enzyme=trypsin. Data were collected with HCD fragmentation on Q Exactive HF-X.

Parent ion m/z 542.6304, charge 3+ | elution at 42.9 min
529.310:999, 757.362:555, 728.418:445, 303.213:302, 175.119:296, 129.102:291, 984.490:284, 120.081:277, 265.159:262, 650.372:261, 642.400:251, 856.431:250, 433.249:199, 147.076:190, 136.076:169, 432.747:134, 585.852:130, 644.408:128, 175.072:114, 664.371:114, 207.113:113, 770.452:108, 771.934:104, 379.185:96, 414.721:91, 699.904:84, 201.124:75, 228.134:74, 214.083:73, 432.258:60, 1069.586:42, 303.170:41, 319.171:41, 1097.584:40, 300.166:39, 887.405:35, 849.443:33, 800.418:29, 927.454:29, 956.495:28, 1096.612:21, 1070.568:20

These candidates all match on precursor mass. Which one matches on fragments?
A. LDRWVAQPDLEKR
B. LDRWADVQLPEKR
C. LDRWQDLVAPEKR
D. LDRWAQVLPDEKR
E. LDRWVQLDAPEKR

The answer is LDRWADVQLPEKR, option B. Matching b and y ions: 3 for A, 12 for B, 7 for C, 3 for D and 6 for E.

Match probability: 99%
Fragment assignments: [(175.12, "y1"), (303.21, "y2"), (432.26, "y3"), (529.31, "y4"), (265.16, "y4^2"), (642.40, "y5"), (770.45, "y6"), (757.36, "b6"), (379.19, "b6^2"), (856.43, "b7"), (984.49, "b8"), (1097.58, "b9"), (201.12, "a2"), (956.50, "a8"), (1069.59, "a9"), (228.13, "int(VQ)")]